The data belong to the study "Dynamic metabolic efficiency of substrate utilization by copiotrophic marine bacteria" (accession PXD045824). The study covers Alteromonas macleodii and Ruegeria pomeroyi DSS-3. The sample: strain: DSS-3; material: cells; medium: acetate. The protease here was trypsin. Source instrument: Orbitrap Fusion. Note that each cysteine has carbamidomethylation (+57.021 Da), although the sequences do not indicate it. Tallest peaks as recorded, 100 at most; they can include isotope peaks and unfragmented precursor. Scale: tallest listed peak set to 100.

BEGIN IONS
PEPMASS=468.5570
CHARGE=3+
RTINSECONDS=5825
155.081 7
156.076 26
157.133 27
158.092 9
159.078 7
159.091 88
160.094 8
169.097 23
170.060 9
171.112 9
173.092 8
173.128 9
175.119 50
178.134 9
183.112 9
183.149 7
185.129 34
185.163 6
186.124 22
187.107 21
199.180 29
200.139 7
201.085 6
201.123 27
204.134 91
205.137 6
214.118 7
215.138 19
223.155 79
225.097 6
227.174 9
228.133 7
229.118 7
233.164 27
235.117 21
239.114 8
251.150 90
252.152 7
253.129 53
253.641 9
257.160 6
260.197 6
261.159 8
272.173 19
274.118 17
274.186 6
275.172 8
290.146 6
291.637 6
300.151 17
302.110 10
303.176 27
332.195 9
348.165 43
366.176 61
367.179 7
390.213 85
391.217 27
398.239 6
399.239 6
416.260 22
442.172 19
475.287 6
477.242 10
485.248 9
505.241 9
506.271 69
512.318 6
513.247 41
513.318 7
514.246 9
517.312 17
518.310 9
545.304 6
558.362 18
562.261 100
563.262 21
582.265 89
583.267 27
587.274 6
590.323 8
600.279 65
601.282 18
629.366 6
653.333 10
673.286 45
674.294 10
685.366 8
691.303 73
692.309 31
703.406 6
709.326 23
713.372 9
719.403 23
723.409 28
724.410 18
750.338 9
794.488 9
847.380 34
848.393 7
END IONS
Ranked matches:
* HIDFSLEGDWGK (prob. 0.99)
Formula: C64H90N16O20
Calculated monoisotopic mass: 1402.6517 Da
Error: -1.8 ppm
Matched intensity: 53%
Cleavages seen: 9 of 11
Protein match: Porin domain-containing protein (SPO2289, Q5LR42)
Location: 162-173
Species: Ruegeria pomeroyi
Neutral mass: 1402.649 Da
Fragment annotation:
159.091	immonium W
160.094	immonium W iso1
173.128	internal SL-CO
183.112	internal SL-H2O
186.124	y2-H2O
187.107	y2-NH3
201.123	internal SL
204.134	y2
205.137	y2 iso1
223.155	a2
229.118	internal ID
251.150	b2
252.152	b2 iso1
291.637	b5-H2O++
348.165	b3-H2O
366.176	b3
367.179	b3 iso1
390.213	y3
391.217	y3 iso1
485.248	a4
505.241	y4
513.247	b4
514.246	b4 iso1
562.261	y5
563.262	y5 iso1
582.265	b5-H2O
583.267	b5-H2O iso1
600.279	b5
601.282	b5 iso1
691.303	y6
692.309	y6 iso1